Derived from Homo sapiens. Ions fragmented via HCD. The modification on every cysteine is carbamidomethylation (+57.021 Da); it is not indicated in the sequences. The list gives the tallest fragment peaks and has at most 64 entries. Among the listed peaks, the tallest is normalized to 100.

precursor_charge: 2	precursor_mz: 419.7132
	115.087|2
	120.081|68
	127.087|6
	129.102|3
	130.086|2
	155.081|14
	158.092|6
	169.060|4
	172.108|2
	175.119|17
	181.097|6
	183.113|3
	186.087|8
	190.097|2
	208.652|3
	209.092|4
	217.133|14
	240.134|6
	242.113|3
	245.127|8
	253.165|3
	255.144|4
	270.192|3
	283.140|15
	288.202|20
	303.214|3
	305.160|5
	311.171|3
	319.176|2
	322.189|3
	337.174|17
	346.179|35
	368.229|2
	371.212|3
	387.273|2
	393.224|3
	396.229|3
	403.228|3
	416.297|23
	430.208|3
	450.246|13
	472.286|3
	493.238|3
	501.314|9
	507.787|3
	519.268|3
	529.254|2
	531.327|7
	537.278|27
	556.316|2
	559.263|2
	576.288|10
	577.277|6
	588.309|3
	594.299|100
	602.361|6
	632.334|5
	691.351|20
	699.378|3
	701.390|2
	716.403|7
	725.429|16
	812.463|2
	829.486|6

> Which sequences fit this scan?
FPGSGAFR
Probability correct: 0.99

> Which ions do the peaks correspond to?
594.299 [y6], 120.081 [imm. F], 346.179 [y7++], 537.278 [y5], 691.351 [y7], 175.119 [y1], 337.174 [y7-H2O++], 217.133 [a2], 155.081 [internal PG], 450.246 [y4], 576.288 [y6-H2O], 245.127 [b2], 577.277 [y6-NH3], 158.092 [y1-NH3], 127.087 [internal PG-CO], 305.160 [y2-NH3], 393.224 [y3], 242.113 [internal PGS], 322.189 [y2], 519.268 [y5-H2O]

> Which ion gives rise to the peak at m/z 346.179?
It is y7++ at m/z 346.179: the last 7 residues (PGSGAFR), charge 2+.

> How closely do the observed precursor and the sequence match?
theoretical_mz=419.7139; error=-1.8 ppm.

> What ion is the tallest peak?
m/z 594.299 represents y6, namely the last 6 residues (GSGAFR), charge 1+.

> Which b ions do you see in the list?
b2.